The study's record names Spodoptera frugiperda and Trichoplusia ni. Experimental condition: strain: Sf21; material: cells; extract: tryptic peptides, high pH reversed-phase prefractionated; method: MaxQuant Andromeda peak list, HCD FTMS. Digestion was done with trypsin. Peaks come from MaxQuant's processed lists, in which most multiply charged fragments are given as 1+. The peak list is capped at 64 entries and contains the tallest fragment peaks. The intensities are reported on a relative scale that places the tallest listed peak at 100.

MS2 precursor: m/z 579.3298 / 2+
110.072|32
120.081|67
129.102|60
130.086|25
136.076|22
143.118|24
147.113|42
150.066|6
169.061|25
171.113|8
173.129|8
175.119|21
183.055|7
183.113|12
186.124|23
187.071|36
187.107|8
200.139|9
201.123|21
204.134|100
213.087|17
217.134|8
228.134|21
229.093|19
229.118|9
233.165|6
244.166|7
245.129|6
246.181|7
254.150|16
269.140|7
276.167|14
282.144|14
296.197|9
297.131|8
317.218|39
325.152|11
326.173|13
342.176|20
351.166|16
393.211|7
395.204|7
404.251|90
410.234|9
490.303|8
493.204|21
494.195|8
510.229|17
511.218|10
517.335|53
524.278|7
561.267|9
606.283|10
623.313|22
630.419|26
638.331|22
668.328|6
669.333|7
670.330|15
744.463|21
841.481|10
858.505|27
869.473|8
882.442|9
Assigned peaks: y1 147.113; y2 204.134; y3 317.218; y4 404.251; y5 517.335; y6 630.419; y7 744.463; y8 858.505; b2 187.071; y1-18 129.102; y1-17 130.086; y2-18 186.124; y2-17 187.107; y8-17 841.481; b2-18 169.061; b3-18 282.144; b5-18 510.229; b5-17 511.218; b6-18 623.313; GL-28 internal 143.118; GL internal 171.113; LS-28 internal 173.129; LS-18 internal 183.113; LN-28 internal 200.139; LS internal 201.123; LN internal 228.134; NN internal 229.093; LNN internal 342.176
What it could be:
  EGLNNLLSLGK | 0.99
PTMs: none
Elemental formula: C50H88N14O17
Calculated mass: 1156.6452 Da
Precursor mass error: -0.1 ppm
Share of listed intensity explained: 63%
Bond coverage: 9 of 10
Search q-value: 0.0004
Observed mass: 1156.645 Da